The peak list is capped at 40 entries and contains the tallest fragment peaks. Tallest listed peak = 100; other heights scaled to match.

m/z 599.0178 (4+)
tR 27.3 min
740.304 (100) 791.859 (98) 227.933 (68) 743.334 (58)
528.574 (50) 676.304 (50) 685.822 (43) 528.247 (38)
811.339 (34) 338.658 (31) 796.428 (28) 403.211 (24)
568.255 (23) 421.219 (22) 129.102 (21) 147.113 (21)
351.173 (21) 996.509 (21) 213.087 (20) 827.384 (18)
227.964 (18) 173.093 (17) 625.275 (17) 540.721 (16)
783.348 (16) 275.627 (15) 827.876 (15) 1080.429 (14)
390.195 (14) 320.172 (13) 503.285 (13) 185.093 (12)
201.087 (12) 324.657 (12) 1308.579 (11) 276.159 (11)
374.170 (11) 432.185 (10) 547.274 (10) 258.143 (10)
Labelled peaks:
147.11  y_1 +K
276.16  y_2 +E
390.20  y_3 +N
503.29  y_4 +L
685.82  y_10(2+)
743.33  y_11(2+) +D
791.86  y_12(2+) +P
528.25  y_12(3+)
827.38  y_13(2+) +A
320.17  b_2 +RY
421.22  b_3 +T
568.26  b_4 +M(ox)
625.28  b_5 +G
740.30  b_6 +D
811.34  b_7 +A
129.10  y_1-H2O
258.14  y_2-H2O
783.35  y_12-NH3(2+)
403.21  b_3-H2O
275.63  b_4-H2O(2+)
676.30  b_6-CH4SO
185.09  int PD-CO
213.09  int PD
Match: RYTM(ox)GDAPDYDRSQW(diox)LNEK (confidence 80%)
Measured neutral mass: 2392.042 Da

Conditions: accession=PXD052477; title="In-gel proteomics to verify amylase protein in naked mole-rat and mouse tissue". The study's record names Mus musculus and Heterocephalus glaber. Experimental condition: extract: in-gel tryptic digest. Proteins were proteolysed with trypsin. Instrument and fragmentation method: Orbitrap Exploris 480, HCD.